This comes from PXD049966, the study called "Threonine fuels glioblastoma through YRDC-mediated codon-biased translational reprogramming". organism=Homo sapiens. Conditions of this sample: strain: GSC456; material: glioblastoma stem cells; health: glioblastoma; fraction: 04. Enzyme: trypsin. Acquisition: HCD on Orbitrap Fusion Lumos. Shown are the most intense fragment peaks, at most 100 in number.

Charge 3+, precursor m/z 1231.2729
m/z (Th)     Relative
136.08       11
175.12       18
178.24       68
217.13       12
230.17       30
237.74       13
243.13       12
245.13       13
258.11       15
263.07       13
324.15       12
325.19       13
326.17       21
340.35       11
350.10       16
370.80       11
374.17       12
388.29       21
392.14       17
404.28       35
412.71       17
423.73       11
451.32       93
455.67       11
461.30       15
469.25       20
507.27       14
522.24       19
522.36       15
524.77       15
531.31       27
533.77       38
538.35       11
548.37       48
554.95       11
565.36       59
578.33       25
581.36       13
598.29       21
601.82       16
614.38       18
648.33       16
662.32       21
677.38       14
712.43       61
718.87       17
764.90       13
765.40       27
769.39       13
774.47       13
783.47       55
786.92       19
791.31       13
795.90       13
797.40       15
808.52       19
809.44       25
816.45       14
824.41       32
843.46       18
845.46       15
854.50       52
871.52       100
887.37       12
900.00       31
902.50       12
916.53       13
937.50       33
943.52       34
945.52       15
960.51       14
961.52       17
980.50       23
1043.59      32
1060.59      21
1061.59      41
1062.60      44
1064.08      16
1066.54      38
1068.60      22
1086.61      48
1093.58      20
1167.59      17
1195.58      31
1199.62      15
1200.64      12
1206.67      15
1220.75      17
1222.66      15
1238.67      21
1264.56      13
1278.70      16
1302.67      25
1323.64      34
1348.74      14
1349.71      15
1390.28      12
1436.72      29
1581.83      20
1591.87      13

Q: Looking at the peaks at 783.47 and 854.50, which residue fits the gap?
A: The observed gap, 71.03, agrees with the residue mass of alanine (A), 71.04.

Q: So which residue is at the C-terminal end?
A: Lysine, symbol K.

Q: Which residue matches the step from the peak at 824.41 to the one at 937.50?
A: The distance between the peaks is 113.09, which fits the residue mass of leucine or isoleucine (L/I), 113.08.

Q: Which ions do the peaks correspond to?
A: 451.32 = y1 +K[+304.2071], 565.36 = y2 +N, 712.43 = y3 +F, 783.47 = y4 +A, 854.50 = y5 +A, 1068.60 = y7 +DV, 1302.67 = y9 +SM[+15.9949], 765.40 = y11^2+ +VQ, 404.28 = b1 +[+304.2071]-V, 461.30 = b2 +G, 677.38 = b4 +TD, 824.41 = b5 +M[+15.9949], 937.50 = b6 +L, 1066.54 = b7 +E, 1195.58 = b8 +E, 1323.64 = b9 +Q, 1436.72 = b10 +I, 1238.67 = y9-CH4SO, 1167.59 = a8, 350.10 = internal SM[+15.9949]D, 392.14 = internal FED, 136.08 = imm Y

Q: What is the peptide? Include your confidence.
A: [+304.2071]-VGTDM[+15.9949]LEEQITAFEDYVQSM[+15.9949]DVAAFNK[+304.2071], confident

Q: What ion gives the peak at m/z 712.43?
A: m/z: 712.43 | Ion: y3 | Description: the last 3 residues (FNK), charge 1+

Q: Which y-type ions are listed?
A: y1, y2, y3, y4, y5, y7, y9 and y11.

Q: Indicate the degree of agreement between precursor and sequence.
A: The calculated m/z is 1231.2716, so the error is +1.0 ppm.